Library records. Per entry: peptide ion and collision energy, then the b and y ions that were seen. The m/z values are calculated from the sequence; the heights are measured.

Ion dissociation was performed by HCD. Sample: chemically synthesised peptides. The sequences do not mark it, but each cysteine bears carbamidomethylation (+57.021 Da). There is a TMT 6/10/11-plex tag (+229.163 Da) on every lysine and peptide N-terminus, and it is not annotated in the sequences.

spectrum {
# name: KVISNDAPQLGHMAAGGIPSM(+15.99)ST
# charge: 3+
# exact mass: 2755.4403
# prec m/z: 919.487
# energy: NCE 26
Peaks
104.052 1.0 [imm. M]
207.098 4.0 [y2]
354.133 6.0 [y3]
400.294 3.0 [b3++]
538.218 77.0 [y5]
558.345 14.0 [b6++]
593.863 11.0 [b7++]
706.419 5.0 [b9++]
762.961 6.0 [b10++]
765.345 2.0 [y8]
791.472 3.0 [b11++]
860.001 11.0 [b12++]
925.522 8.0 [b13++]
961.040 9.0 [b14++]
996.559 14.0 [b15++]
1025.069 5.0 [b16++]
1053.580 25.0 [b17++]
1110.122 100.0 [b18++]
1115.682 6.0 [b6]
1186.720 7.0 [b7]
1202.165 3.0 [b20++]
1275.682 3.0 [b21++]
}

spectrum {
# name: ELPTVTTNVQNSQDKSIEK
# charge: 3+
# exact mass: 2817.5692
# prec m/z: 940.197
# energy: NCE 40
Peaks
359.213 100.0 [b1]
376.276 26.0 [y1]
472.297 49.0 [b2]
505.318 14.0 [y2]
531.850 16.0 [y5++]
569.350 5.0 [b3]
589.363 2.0 [y6++]
618.402 5.0 [y3]
653.393 3.0 [y7++]
670.397 21.0 [b4]
696.909 3.0 [y8++]
705.434 14.0 [y4]
753.930 2.0 [y9++]
769.466 14.0 [b5]
817.959 2.0 [y10++]
867.494 2.0 [y11++]
870.513 6.0 [b6]
924.515 1.0 [y12++]
971.561 2.0 [b7]
975.039 1.0 [y13++]
1057.578 2.0 [b15++]
1062.692 8.0 [y5]
1085.604 7.0 [b8]
1174.147 1.0 [y17++]
1177.719 3.0 [y6]
1184.672 2.0 [b9]
1305.778 1.0 [y7]
1392.810 3.0 [y8]
1506.853 2.0 [y9]
1634.911 1.0 [y10]
}

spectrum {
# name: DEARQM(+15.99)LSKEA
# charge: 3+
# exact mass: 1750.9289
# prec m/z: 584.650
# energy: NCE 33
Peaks
345.197 44.4 [b1]
351.193 44.4 [b4++]
474.240 66.7 [b2]
545.277 22.2 [b3]
576.355 33.3 [y3]
639.856 22.2 [y9++]
663.387 55.6 [y4]
767.427 100.0 [b9++]
776.472 22.2 [y5]
}

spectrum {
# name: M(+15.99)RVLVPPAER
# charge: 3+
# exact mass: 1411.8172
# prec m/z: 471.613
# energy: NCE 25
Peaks
175.119 75.0 [y1]
267.157 25.0 [b2++]
285.156 50.0 [y5++]
422.767 50.0 [b5++]
569.304 100.0 [y5]
619.860 75.0 [b9++]
}

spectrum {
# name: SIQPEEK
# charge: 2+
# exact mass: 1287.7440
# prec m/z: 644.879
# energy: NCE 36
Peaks
317.202 35.0 [b1]
376.276 20.0 [y1]
430.286 28.0 [b2]
505.318 19.0 [y2]
558.345 79.0 [b3]
731.414 100.0 [y4]
784.440 6.0 [b5]
859.472 16.0 [y5]
972.556 9.0 [y6]
}

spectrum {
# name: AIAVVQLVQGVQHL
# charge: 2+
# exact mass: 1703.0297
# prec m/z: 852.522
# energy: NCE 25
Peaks
269.161 70.0 [y2]
301.207 14.0 [b1]
397.219 31.0 [y3]
414.291 66.0 [b2]
485.328 15.0 [b3]
553.309 26.0 [y5]
584.397 21.0 [b4]
681.368 22.0 [y6]
683.465 27.0 [b5]
780.436 12.0 [y7]
786.975 100.0 [b13++]
811.524 16.0 [b6]
924.608 35.0 [b7]
1023.676 38.0 [b8]
1120.647 12.0 [y10]
1151.735 26.0 [b9]
1208.756 10.0 [b10]
1290.753 15.0 [y12]
1307.825 32.0 [b11]
1435.883 25.0 [b12]
}

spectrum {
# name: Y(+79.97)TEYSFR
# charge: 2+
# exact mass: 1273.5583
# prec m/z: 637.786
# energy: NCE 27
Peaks
175.119 100.0 [y1]
322.187 38.0 [y2]
409.219 39.0 [y3]
473.200 11.0 [b1]
572.283 72.0 [y4]
574.248 8.0 [b2]
701.325 5.0 [y5]
703.290 77.0 [b3]
802.373 11.0 [y6]
866.353 42.0 [b4]
953.385 30.0 [b5]
1100.454 22.0 [b6]
}